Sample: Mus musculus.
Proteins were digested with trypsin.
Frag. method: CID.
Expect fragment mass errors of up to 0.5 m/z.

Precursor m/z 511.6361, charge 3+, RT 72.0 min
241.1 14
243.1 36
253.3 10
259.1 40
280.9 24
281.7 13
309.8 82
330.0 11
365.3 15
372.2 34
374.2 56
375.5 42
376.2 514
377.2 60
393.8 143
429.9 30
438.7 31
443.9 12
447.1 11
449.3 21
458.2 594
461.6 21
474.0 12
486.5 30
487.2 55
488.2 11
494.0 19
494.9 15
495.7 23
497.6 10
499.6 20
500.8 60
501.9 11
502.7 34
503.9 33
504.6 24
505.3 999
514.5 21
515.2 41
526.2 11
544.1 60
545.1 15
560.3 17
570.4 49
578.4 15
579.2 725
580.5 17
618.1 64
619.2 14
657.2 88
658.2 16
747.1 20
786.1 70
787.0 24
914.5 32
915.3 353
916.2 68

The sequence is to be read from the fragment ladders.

Precursor m/z 511.6361 at 3+ works out to 1531.886 Da neutral mass.

y fragments, read from the C-terminus, starting with one water and one proton (19.018):
y1 376.2: +357.2 = K(+229.16)
y2 505.3: +129.1 = E
y3 618.1: +112.8 = L/I
The whole peptide (MH+) lies 914.8 above the last y ion, matching an unresolved gap

b-ion ladder, read starting at the N-terminus, from a single proton (1.007):
b(n) 544.1: +543.1 = a gap that may be Q + W, after taking off the terminal +229.16 (this step gives no order)
b(n) 657.2: +113.1 = L/I
b(n) 915.3: +258.1 = a gap consistent with E + E
The gap from the last b ion to the whole peptide (MH+, less water) is 599.6, which corresponds to an unresolved gap

Reading, N- to C-terminus: [543.1 Da]L[258.1 Da]LEK(+229.16) (unresolved stretches are given as masses). Each L may be isoleucine.

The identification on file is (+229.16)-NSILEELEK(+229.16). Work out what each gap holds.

(+229.16)-NSI weighs 543.322, for the gap of 543.1.
EE weighs 258.085, for the gap of 258.1.
Its calculated mass is 1531.886 Da, and the precursor gives 1531.886.

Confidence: secure
Peak labels: [(376.2, "y1"), (505.3, "y2"), (618.1, "y3"), (309.8, "y3^2"), (374.2, "y4^2"), (438.7, "y5^2"), (544.1, "b3"), (657.2, "b4"), (393.8, "b5^2"), (915.3, "b6"), (458.2, "b6^2"), (579.2, "b8^2"), (377.2, "y1 13C"), (545.1, "b3 13C"), (619.2, "y3 13C"), (658.2, "b4 13C"), (916.2, "b6 13C")]